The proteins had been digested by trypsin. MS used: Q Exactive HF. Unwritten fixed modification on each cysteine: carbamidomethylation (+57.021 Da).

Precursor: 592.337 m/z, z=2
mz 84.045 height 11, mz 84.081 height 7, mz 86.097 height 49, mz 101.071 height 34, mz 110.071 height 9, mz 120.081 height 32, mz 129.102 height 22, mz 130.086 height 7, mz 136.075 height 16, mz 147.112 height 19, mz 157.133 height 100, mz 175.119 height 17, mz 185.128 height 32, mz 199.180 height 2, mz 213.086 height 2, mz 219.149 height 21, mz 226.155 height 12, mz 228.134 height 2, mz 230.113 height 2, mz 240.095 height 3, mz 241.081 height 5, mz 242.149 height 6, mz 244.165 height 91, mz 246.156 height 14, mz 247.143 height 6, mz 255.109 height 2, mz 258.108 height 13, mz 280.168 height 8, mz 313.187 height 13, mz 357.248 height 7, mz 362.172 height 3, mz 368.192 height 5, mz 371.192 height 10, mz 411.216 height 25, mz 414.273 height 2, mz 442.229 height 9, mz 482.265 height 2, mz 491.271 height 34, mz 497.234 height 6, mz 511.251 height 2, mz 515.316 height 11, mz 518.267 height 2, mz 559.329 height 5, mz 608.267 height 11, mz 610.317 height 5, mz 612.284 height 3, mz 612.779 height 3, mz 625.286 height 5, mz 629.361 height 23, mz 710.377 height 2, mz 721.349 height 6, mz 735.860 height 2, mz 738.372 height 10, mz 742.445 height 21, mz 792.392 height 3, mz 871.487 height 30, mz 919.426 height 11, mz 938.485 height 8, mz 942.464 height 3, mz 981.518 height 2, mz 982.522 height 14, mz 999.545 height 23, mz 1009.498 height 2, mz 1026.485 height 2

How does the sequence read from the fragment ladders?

The precursor at m/z 592.337, charge 2+, has a neutral mass of 1182.659 Da.

y series (read from the C-terminus; start 19.018, water plus a proton):
y1 147.112: +128.094 = K
y2 244.165: +97.053 = P
y3 357.248: +113.083 = L/I
y5 515.316: +158.068 = a gap that may be A + S, or G + T (this step gives no order)
y6 629.361: +114.045 = N
y7 742.445: +113.084 = L/I
y8 871.487: +129.042 = E
y9 999.545: +128.058 = Q
How far from the last y ion to MH+? 184.12 = a gap that may be A + L/I (this step gives no order)

Starting from a proton (1.007), the b series reads from the N-terminus:
b2 185.128: +184.121 = a gap that may be A + L/I (this step gives no order)
b3 313.187: +128.059 = Q
b4 442.229: +129.042 = E

Partial sequence: <184.121>QELN<158.068>LPK. L = Leu or Ile.

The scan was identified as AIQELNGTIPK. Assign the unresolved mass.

184.121 = AI (calculated 184.121)
158.068 = GT (calculated 158.069)
Whole peptide: calculated 1182.661 Da, measured 1182.659.

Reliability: almost certain
Annotation: a2 157.133, y2 244.165, imm L/I 86.097, y9-H2O++ 491.271, imm Q 101.071, b2 185.128, y8 871.487, y9 999.545, y6 629.361, y1-H2O 129.102, y7 742.445, y1 147.112, y9-NH3 982.522, b3 313.187, QE internal 258.108, y2-H2O 226.155, imm E-H2O 84.045, y5 515.316, IQE internal 371.192, b4 442.229, y3 357.248, imm K-NH3 84.081, y1-NH3 130.086, IQ internal 242.149, QE-H2O internal 240.095, QE-CO internal 230.113, LN internal 228.134